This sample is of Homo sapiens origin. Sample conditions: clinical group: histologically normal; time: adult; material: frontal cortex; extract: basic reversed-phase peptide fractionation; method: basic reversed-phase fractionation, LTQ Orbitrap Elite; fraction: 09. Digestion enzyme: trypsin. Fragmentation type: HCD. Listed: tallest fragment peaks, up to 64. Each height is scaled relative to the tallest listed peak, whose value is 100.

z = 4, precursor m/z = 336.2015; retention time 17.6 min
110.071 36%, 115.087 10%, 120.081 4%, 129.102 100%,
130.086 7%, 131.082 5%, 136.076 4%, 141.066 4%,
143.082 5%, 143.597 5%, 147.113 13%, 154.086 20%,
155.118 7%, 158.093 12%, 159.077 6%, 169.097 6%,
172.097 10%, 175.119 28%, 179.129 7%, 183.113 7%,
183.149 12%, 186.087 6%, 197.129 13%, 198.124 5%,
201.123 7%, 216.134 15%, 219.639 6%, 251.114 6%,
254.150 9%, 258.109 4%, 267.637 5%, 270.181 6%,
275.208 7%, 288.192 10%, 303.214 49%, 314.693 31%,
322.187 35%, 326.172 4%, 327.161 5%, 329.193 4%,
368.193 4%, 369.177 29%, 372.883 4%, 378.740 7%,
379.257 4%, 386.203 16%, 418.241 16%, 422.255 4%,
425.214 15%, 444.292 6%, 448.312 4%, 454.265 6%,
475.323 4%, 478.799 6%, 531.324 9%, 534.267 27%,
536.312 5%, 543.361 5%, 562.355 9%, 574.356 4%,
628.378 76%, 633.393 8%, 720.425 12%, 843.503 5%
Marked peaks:
175.119,y1 +R
303.214,y2 +K
418.241,y3 +D
531.324,y4 +I
628.378,y5 +P
314.693,y5 2+
378.740,y6 2+ +K
843.503,y7 +S
422.255,y7 2+
478.799,y8 2+ +L
536.312,y9 2+ +D
386.203,b4
158.093,y1-NH3
143.597,y2-NH3 2+
183.113,b2-NH3
254.150,b3-NH3
368.193,b4-H2O
369.177,b4-NH3
454.265,b9-NH3 2+
258.109,internal AAD
326.172,internal PID
Peptide call: KAADLSKPIDKR
Estimated probability: 0.99
Other possibilities: none in contention
Modified residues: none; Molecular formula: C58H104N18O18; Calculated mass: 1340.7776 Da; Error: -0.5 ppm; Matched intensity: 40%; Backbone bonds with an ion: 9 of 11; Protein match: WD repeat-containing protein 20 (WDR20, Q8TBZ3); Protein positions: 83-94; Taxon: Homo sapiens; Residues whose order the peaks leave open: K1-A3